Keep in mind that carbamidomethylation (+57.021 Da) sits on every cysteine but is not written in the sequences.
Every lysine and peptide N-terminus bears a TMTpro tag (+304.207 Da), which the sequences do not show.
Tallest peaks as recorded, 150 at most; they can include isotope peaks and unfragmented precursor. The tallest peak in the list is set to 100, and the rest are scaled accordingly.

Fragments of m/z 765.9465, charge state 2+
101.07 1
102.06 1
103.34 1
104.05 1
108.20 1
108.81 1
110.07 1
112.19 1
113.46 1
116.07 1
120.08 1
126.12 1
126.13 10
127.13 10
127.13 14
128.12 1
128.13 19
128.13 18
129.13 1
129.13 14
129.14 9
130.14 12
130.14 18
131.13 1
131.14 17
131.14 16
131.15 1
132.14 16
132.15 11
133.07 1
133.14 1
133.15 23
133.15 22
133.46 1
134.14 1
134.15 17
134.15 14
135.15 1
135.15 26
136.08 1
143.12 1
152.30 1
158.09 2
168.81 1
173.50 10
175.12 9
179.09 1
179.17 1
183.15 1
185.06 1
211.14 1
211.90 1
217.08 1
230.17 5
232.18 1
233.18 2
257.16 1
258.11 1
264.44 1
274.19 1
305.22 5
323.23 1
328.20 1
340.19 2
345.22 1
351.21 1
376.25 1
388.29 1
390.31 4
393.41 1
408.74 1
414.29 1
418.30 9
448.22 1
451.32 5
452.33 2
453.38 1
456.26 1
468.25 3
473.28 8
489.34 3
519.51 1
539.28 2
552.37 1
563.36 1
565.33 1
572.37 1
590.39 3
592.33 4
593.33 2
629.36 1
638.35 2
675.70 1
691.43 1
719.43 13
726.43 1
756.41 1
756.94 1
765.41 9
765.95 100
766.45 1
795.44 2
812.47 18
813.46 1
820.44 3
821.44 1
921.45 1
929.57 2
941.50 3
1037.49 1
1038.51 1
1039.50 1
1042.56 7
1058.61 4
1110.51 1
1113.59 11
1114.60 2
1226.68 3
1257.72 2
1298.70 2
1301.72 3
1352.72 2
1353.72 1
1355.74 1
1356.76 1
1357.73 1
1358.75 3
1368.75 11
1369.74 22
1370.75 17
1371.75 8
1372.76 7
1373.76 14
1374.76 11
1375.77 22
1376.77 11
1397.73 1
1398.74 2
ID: LATEPLEQAVR
Assignment confidence: 99%
Alternative assignments: none
Chemical formula: C61[13C]7H116N16[15N]2O21
Calculated mass: 1529.8738 Da
Precursor mass error: +3.0 ppm
Share of listed intensity explained: 70%
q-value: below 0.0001
Protein's organism: Mus musculus
Precursor neutral mass: 1529.878 Da
Order not shown by the fragments: P5-L6
Fragment ions: immonium Q at 101.07, immonium E at 102.06, tag reporter at 126.12, tag reporter at 126.13, tag reporter at 127.13, tag reporter at 127.13, tag reporter at 128.12, tag reporter at 128.13, tag reporter at 128.13, tag reporter at 129.13, tag reporter at 129.13, tag reporter at 129.14, tag reporter at 130.14, tag reporter at 130.14, tag reporter at 131.13, tag reporter at 131.14, tag reporter at 131.14, tag reporter at 131.15, tag reporter at 132.14, tag reporter at 132.15, tag reporter at 133.14, tag reporter at 133.15, tag reporter at 133.15, tag reporter at 134.14, tag reporter at 134.15, tag reporter at 134.15, tag reporter at 135.15, tag reporter at 135.15, y1-NH3 at 158.09, y1 at 175.12, y2-NH3 at 257.16, y2 at 274.19, tag ion at 305.22, y3-NH3 at 328.20, int. EPL at 340.19, y3 at 345.22, a1 at 390.31, b1 at 418.30, y4-NH3 at 456.26, int. PLEQ at 468.25, y4 at 473.28, b2 at 489.34, int. PLEQA at 539.28, b3-H2O at 572.37, b3 at 590.39, int. PLEQAV at 638.35, a4 at 691.43, b4 at 719.43, prec-H2O(2+) at 756.94, prec(2+) at 765.95, prec(2+) 13C at 766.45, y7-NH3 at 795.44, y7 at 812.47, y7 13C at 813.46, b6 at 929.57, y8 at 941.50, y9 at 1042.56, b7 at 1058.61, y10 at 1113.59, y10 13C at 1114.60, b9 at 1257.72

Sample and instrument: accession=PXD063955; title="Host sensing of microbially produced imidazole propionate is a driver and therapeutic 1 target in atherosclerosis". Biological source: Mus musculus. Digestion: trypsin. Fragment spectra were generated by HCD and measured on Orbitrap Fusion.